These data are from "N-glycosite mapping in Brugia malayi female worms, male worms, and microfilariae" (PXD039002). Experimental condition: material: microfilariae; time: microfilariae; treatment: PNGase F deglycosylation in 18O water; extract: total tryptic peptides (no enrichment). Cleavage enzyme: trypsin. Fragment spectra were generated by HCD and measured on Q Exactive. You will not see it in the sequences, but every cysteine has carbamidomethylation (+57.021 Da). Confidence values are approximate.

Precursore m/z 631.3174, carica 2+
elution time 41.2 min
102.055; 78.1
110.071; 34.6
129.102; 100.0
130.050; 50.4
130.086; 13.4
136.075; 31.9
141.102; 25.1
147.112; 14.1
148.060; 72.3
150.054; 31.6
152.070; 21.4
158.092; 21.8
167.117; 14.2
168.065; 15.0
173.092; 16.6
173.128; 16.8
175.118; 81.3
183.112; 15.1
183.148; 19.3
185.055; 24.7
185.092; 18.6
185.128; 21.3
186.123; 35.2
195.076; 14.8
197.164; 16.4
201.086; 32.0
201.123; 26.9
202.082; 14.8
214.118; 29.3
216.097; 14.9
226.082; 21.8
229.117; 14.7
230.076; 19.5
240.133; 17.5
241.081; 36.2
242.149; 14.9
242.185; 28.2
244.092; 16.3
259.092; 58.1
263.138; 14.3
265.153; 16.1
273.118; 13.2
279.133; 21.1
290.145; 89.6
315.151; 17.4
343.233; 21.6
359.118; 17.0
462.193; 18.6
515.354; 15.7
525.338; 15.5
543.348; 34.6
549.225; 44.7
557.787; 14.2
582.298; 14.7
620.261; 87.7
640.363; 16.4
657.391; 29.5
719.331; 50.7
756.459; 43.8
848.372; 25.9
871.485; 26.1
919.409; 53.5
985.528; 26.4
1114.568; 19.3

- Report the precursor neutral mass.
  With 1.00728 as the proton mass, (m/z − 1.00728) × 2 = 1260.620 Da.

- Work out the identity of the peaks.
  y1 +E 148.060
b2 +KL 242.185
b3 +T 343.233
b5 +TV 543.348
b6 +N 657.391
b7 +V 756.459
b8 +D 871.485
b9 +N 985.528
b10 +E 1114.568
b10^2 557.787
y1-H2O 130.050
y2-H2O 259.092
b5-H2O 525.338
b6-NH3 640.363
a5 515.354
internal-DNE 359.118
immonium E 102.055

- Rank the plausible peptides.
  KLTTVNVDNEE
Confidence: 0.99
Next best: none

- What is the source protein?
  Large ribosomal subunit protein eL31 (bma-rpl-31, A0A1P6C8A8), residues 140 to 150.

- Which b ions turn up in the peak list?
  b2, b3, b5, b6, b7, b8, b9 and b10.